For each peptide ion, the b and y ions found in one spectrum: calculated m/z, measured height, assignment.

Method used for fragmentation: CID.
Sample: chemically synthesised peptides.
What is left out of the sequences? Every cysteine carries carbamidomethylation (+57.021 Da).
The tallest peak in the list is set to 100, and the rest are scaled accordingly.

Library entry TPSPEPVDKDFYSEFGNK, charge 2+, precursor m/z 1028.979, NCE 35
• 318.177/5 [y3]
• 383.193/1 [b4]
• 465.246/21 [y4]
• 476.243/2 [b9++]
• 512.235/15 [b5]
• 533.756/1 [b10++]
• 594.288/6 [y5]
• 607.290/4 [b11++]
• 609.288/2 [b6]
• 681.320/18 [y6]
• 688.822/4 [b12++]
• 708.356/6 [b7]
• 773.365/39 [y13++]
• 796.859/2 [b14++]
• 823.383/36 [b8]
• 844.384/12 [y7]
• 870.394/5 [b15++]
• 886.412/92 [y15++]
• 929.928/100 [y16++]
• 951.478/8 [b9]
• 955.926/6 [b17++]
• 978.455/14 [y17++]
• 991.452/26 [y8]
• 1066.505/14 [b10]
• 1106.479/13 [y9]
• 1213.573/14 [b11]
• 1234.574/44 [y10]
• 1349.601/13 [y11]
• 1376.637/12 [b12]
• 1448.669/4 [y12]
• 1463.669/5 [b13]
• 1545.722/38 [y13]
• 1592.712/10 [b14]
• 1674.765/1 [y14]
• 1739.780/5 [b15]
• 1771.817/6 [y15]
• 1796.801/3 [b16]
• 1858.849/4 [y16]
• 1910.844/1 [b17]

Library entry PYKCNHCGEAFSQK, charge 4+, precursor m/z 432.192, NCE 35
• 138.089/1 [y2++]
• 147.113/4 [y1]
• 181.605/2 [y3++]
• 195.113/1 [b3++]
• 255.140/19 [y4++]
• 261.123/2 [b2]
• 275.128/2 [b4++]
• 275.171/2 [y2]
• 290.658/8 [y5++]
• 339.806/5 [b8+++]
• 355.159/1 [y9+++]
• 355.179/1 [y6++]
• 362.203/84 [y3]
• 382.820/1 [b9+++]
• 389.218/2 [b3]
• 393.173/1 [y10+++]
• 400.679/29 [b6++]
• 406.499/71 [b10+++]
• 446.517/10 [y11+++]
• 455.522/5 [b11+++]
• 463.705/5 [y8++]
• 480.694/3 [b7++]
• 484.533/5 [b12+++]
• 509.205/64 [b8++]
• 509.272/64 [y4]
• 549.249/2 [b4]
• 573.726/48 [b9++]
• 580.309/31 [y5]
• 589.256/1 [y10++]
• 609.245/100 [b10++]
• 663.292/1 [b5]
• 669.272/1 [y11++]
• 682.779/6 [b11++]
• 709.352/2 [y6]
• 726.295/3 [b12++]
• 766.373/1 [y7]
• 800.351/1 [b6]

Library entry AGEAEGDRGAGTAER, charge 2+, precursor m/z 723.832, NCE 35
• 258.108/5 [b3]
• 329.146/7 [b4]
• 375.199/8 [y3]
• 409.217/61 [y8++]
• 457.702/6 [b10++]
• 458.188/6 [b5]
• 466.731/7 [y9++]
• 476.246/8 [y4]
• 486.212/7 [b11++]
• 495.242/69 [y10++]
• 533.268/15 [y5]
• 536.736/3 [b12++]
• 559.763/2 [y11++]
• 595.281/100 [y12++]
• 604.305/9 [y6]
• 630.237/11 [b7]
• 659.803/22 [y13++]
• 661.326/38 [y7]
• 688.313/9 [y14++]
• 786.338/17 [b8]
• 817.427/11 [y8]
• 843.359/5 [b9]
• 914.396/15 [b10]
• 932.454/3 [y9]
• 971.418/6 [b11]
• 989.476/2 [y10]
• 1072.465/4 [b12]
• 1118.518/6 [y11]
• 1143.503/9 [b13]
• 1272.545/40 [b14]

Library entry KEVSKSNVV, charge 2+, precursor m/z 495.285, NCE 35
• 217.155/9 [y2]
• 258.145/9 [b2]
• 317.182/1 [y6++]
• 330.190/1 [b6++]
• 331.198/1 [y3]
• 357.213/32 [b3]
• 387.211/4 [b7++]
• 418.230/6 [y4]
• 431.237/4 [y8++]
• 436.745/95 [b8++]
• 444.245/15 [b4]
• 546.325/7 [y5]
• 572.340/17 [b5]
• 633.357/33 [y6]
• 659.372/5 [b6]
• 732.425/90 [y7]
• 773.415/11 [b7]
• 861.468/100 [y8]
• 872.484/4 [b8]

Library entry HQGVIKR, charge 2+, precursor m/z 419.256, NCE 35
• 175.119/24 [y1]
• 258.187/1 [y4++]
• 266.125/34 [b2]
• 268.153/1 [b5++]
• 303.214/3 [y2]
• 332.200/2 [b6++]
• 350.727/22 [y6++]
• 416.298/1 [y3]
• 422.215/2 [b4]
• 515.366/5 [y4]
• 535.299/7 [b5]
• 572.388/100 [y5]
• 663.394/16 [b6]
• 700.446/49 [y6]

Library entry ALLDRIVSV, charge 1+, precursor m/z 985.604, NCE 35
• 298.213/2 [b3]
• 304.187/1 [y3]
• 413.239/2 [b4]
• 417.271/1 [y4]
• 569.341/36 [b5]
• 573.372/100 [y5]
• 682.425/9 [b6]
• 688.399/5 [y6]
• 781.493/20 [b7]
• 801.483/3 [y7]
• 868.525/23 [b8]
• 914.567/2 [y8]

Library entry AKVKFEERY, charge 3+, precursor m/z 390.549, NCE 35
• 150.108/1 [b3++]
• 182.081/1 [y1]
• 200.139/6 [b2]
• 214.155/1 [b4++]
• 234.116/1 [y3++]
• 287.689/3 [b5++]
• 298.637/1 [y4++]
• 299.208/2 [b3]
• 338.182/2 [y2]
• 352.211/1 [b6++]
• 372.172/6 [y5++]
• 427.303/3 [b4]
• 436.219/13 [y6++]
• 467.225/9 [y3]
• 485.753/100 [y7++]
• 494.782/2 [b8++]
• 549.801/26 [y8++]
• 574.371/1 [b5]
• 596.267/6 [y4]
• 703.414/1 [b6]
• 743.336/15 [y5]
• 832.456/1 [b7]
• 871.431/1 [y6]
• 970.499/1 [y7]

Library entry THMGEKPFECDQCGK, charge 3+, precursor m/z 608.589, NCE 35
• 185.581/1 [b3++]
• 204.134/1 [y2]
• 214.092/1 [b4++]
• 239.114/16 [b2]
• 278.613/1 [b5++]
• 304.129/1 [y5++]
• 342.660/1 [b6++]
• 364.165/1 [y3]
• 370.154/9 [b3]
• 384.144/1 [y6++]
• 391.187/1 [b7++]
• 427.176/1 [b4]
• 448.665/1 [y7++]
• 464.721/1 [b8++]
• 492.223/5 [y4]
• 522.200/1 [y8++]
• 556.218/2 [b5]
• 570.726/3 [y9++]
• 634.774/3 [y10++]
• 666.771/5 [b11++]
• 684.313/2 [b6]
• 699.295/1 [y11++]
• 727.806/30 [y12++]
• 730.800/1 [b12++]
• 767.281/4 [y6]
• 781.366/1 [b7]
• 793.326/100 [y13++]
• 810.816/1 [b13++]
• 839.326/1 [b14++]
• 861.855/1 [y14++]
• 896.324/2 [y7]
• 928.435/1 [b8]
• 1043.392/1 [y8]
• 1057.477/1 [b9]
• 1140.445/7 [y9]
• 1217.508/1 [b10]
• 1268.540/1 [y10]
• 1332.535/1 [b11]
• 1397.582/1 [y11]
• 1454.604/1 [y12]
• 1460.593/1 [b12]

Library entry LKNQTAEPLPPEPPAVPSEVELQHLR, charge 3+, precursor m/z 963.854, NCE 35
• 288.203/1 [y2]
• 356.229/1 [b3]
• 393.211/1 [b7++]
• 398.227/1 [y6++]
• 425.262/3 [y3]
• 447.761/1 [y7++]
• 484.288/1 [b4]
• 498.280/1 [b9++]
• 512.283/1 [y8++]
• 553.320/2 [y4]
• 585.336/2 [b5]
• 595.332/3 [b11++]
• 604.325/22 [y10++]
• 653.859/4 [y11++]
• 656.373/4 [b6]
• 666.405/4 [y5]
• 689.378/3 [y12++]
• 708.380/1 [b13++]
• 756.906/2 [b14++]
• 785.415/13 [b7]
• 786.431/100 [y14++]
• 792.425/4 [b15++]
• 795.447/5 [y6]
• 841.959/25 [b16++]
• 882.468/3 [b8]
• 890.486/2 [b17++]
• 894.516/4 [y7]
• 899.478/5 [y16++]
• 934.002/4 [b18++]
• 948.005/38 [y17++]
• 995.552/26 [b9]
• 998.523/2 [b19++]
• 1004.547/1 [y18++]
• 1023.558/3 [y8]
• 1048.057/1 [b20++]
• 1053.073/29 [y19++]
• 1092.605/1 [b10]
• 1110.590/3 [y9]
• 1117.594/6 [y20++]
• 1153.113/1 [y21++]
• 1189.658/1 [b11]
• 1207.643/49 [y10]
• 1267.666/1 [y23++]
• 1301.679/5 [b24++]
• 1306.711/3 [y11]
• 1318.700/32 [b12]
• 1324.688/4 [y24++]
• 1358.221/1 [b25++]
• 1377.749/1 [y12]
• 1388.735/1 [y25++]
• 1415.753/1 [b13]
• 1474.801/3 [y13]
• 1512.806/1 [b14]
• 1571.854/5 [y14]
• 1583.843/1 [b15]
• 1682.911/5 [b16]
• 1797.949/1 [y16]
• 1895.002/1 [y17]

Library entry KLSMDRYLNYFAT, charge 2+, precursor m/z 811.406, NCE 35
• 242.186/1 [b2]
• 329.218/1 [b3]
• 338.171/1 [y3]
• 366.197/1 [b6++]
• 460.259/1 [b4]
• 501.234/1 [y4]
• 504.271/1 [b8++]
• 524.267/1 [y8++]
• 561.292/3 [b9++]
• 575.286/5 [b5]
• 581.780/1 [y9++]
• 615.277/2 [y5]
• 642.824/19 [b10++]
• 647.300/1 [y10++]
• 716.358/53 [b11++]
• 728.361/1 [y6]
• 731.387/2 [b6]
• 747.358/1 [y12++]
• 751.877/100 [b12++]
• 891.425/1 [y7]
• 894.450/3 [b7]
• 1007.534/11 [b8]
• 1047.526/8 [y8]
• 1121.577/9 [b9]
• 1162.553/2 [y9]
• 1284.641/7 [b10]
• 1293.593/1 [y10]
• 1380.625/7 [y11]
• 1431.709/2 [b11]
• 1493.709/3 [y12]
• 1502.746/1 [b12]

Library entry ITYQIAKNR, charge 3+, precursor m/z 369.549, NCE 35
• 145.085/1 [y2++]
• 175.119/1 [y1]
• 209.132/1 [y3++]
• 215.139/11 [b2]
• 244.651/1 [y4++]
• 289.162/1 [y2]
• 301.193/1 [y5++]
• 365.222/1 [y6++]
• 378.202/1 [b3]
• 409.742/1 [b7++]
• 417.257/1 [y3]
• 446.754/100 [y7++]
• 488.294/4 [y4]
• 497.277/64 [y8++]
• 506.261/1 [b4]
• 601.378/1 [y5]
• 619.345/1 [b5]
• 690.382/1 [b6]
• 729.437/1 [y6]
• 892.500/1 [y7]